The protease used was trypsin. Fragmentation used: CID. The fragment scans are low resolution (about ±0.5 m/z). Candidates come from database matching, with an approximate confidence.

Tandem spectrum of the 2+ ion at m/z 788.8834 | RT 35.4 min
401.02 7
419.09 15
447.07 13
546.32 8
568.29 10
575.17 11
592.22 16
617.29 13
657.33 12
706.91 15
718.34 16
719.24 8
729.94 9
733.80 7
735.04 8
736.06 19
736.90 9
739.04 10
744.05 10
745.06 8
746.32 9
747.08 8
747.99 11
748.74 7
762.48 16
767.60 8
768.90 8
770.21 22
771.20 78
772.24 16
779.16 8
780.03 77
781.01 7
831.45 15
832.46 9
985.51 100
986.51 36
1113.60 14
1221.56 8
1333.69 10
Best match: QDGYQPVATAEGVNK (prob. 0.90)
Modified residues: none | Chemical formula: C67H105N19O25 | Calculated monoisotopic mass: 1575.7529 Da | Backbone bonds with an ion: 6 of 14 | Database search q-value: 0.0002 | Neutral mass: 1575.752 Da
Peak labels:
* 546.32 = y5
* 617.29 = y6
* 718.34 = y7
* 985.51 = y10
* 1113.60 = y11
* 1333.69 = y13
* 592.22 = b5
* 447.07 = b4-NH3
* 575.17 = b5-NH3
* 780.03 = precursor-H2O^2+
* 719.24 = y7 isotope
* 986.51 = y10 isotope